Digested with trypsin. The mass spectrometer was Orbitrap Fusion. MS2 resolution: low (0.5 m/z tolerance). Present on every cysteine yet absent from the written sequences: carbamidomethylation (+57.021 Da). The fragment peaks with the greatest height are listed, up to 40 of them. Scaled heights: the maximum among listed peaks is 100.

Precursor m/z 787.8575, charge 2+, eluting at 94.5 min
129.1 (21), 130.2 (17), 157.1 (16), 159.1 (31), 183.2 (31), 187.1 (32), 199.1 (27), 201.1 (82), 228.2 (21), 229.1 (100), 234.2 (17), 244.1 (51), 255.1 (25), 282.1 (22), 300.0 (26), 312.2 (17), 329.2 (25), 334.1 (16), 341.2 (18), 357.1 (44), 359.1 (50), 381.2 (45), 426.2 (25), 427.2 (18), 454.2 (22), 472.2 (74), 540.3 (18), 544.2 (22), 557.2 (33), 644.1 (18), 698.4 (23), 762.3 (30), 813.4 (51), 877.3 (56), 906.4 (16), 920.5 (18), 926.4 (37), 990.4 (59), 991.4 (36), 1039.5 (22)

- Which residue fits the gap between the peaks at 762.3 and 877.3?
  Here the gap is 115.0, a match for aspartate (D) with its residue mass of 115.0.

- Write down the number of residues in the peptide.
  Its length is 14 residues.

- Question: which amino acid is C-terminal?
  Lysine, i.e. K.

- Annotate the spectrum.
  234.2 y2+ +SK | 381.2 y3+ +M[Oxidation] | 544.2 y4+ +Y | 762.3 y6+ +SM | 877.3 y7+ +D | 990.4 y8+ +I | 229.1 b2+ +LD | 357.1 b4+ +AG | 472.2 b5+ +D | 698.4 b7+ +II | 813.4 b8+ +D | 129.1 y1-H2O+ | 282.1 b3-H2O+ | 454.2 b5-H2O+ | 201.1 a2+ | 329.2 a4+ | 557.2 a6+ | 991.4 y8+ iso1

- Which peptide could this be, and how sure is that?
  {"LDAGDIIDSMYM[Oxidation]SK": "98%"}

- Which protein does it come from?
  Isocitrate dehydrogenase [NADP] (MSMEG_1654, A0QSZ3), residues 218 to 231.